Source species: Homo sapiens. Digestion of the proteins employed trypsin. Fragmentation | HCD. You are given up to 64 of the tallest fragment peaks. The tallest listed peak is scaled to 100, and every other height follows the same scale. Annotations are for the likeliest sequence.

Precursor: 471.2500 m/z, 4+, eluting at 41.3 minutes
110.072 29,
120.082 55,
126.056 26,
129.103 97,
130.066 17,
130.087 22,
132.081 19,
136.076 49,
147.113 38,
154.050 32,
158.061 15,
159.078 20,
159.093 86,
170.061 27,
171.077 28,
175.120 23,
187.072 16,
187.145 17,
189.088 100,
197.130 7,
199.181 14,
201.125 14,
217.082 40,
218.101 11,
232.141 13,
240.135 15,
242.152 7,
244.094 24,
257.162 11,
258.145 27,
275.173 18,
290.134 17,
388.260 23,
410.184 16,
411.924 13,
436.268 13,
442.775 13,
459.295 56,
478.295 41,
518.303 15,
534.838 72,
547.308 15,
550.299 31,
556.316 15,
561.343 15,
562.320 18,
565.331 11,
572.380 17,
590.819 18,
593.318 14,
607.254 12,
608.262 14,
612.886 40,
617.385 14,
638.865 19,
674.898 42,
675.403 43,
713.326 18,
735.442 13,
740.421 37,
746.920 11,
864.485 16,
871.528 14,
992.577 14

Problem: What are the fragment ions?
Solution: 147.113 y1 +K, 275.173 y2 +Q, 388.260 y3 +L, 459.295 y4 +A, 572.380 y5 +L, 735.442 y6 +Y, 864.485 y7 +E, 992.577 y8 +K, 617.385 y10 2+ +LK, 411.924 y10 3+, 674.898 y11 2+ +D, 740.421 y12 2+ +M, 217.082 b2 +SE, 129.103 y1-H2O, 130.087 y1-NH3, 257.162 y2-H2O, 258.145 y2-NH3, 189.088 a2, 136.076 imm Y, 159.093 imm W, 675.403 y11 2+ isotope

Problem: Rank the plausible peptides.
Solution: SEWMDLKKEYLALQK, 99%

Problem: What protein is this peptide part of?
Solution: La-related protein 7 (LARP7, Q4G0J3), residues 382 to 396.

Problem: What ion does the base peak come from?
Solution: m/z 189.088 = a2; the first 2 residues (SE), charge 1+, minus CO.